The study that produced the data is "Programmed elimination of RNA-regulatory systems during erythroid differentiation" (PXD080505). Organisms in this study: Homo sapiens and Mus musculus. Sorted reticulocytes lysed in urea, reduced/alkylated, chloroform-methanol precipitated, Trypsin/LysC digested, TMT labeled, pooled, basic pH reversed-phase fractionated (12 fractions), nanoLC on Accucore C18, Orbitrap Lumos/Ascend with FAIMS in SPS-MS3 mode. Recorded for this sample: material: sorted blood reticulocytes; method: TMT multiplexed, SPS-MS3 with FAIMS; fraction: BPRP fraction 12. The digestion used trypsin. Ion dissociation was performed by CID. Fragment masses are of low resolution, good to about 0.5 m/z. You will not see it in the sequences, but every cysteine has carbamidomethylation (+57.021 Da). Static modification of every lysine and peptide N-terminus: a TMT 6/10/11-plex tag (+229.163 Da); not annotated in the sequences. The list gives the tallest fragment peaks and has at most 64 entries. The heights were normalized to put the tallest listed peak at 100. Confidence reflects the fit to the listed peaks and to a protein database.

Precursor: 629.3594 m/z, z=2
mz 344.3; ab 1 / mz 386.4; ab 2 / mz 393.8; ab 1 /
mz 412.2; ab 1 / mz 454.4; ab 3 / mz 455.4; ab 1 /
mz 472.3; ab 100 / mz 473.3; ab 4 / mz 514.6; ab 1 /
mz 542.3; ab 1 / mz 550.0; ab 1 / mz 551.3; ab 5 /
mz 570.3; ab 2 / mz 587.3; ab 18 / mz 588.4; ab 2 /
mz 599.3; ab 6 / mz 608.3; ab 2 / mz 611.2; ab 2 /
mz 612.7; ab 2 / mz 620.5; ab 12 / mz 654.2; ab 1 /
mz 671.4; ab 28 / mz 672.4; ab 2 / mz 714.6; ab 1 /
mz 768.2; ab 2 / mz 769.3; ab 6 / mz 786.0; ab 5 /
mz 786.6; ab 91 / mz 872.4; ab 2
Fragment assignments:
mz,ion
472.3,y4
587.3,y5
671.4,b4
786.6,b5
454.4,y4-H2O
768.2,b5-H2O
769.3,b5-NH3
620.5,p-H2O++
455.4,y4-H2O isotope
473.3,y4 isotope
588.4,y5 isotope
672.4,b4 isotope
Candidate sequences:
#1 RLGDDPLSR, secure
PTMs: only the fixed ones | Elemental formula: C50[13C]4H93N16[15N]O17 | Calculated mass: 1256.7040 Da | Precursor error: +0.2 ppm | Protein: Eukaryotic translation initiation factor 3 subunit A (Eif3a, P23116) | Location: 877-885 | Organism: Mus musculus | Precursor neutral mass: 1256.704 Da | Residues the ladder does not order: R1-D4, P6-R9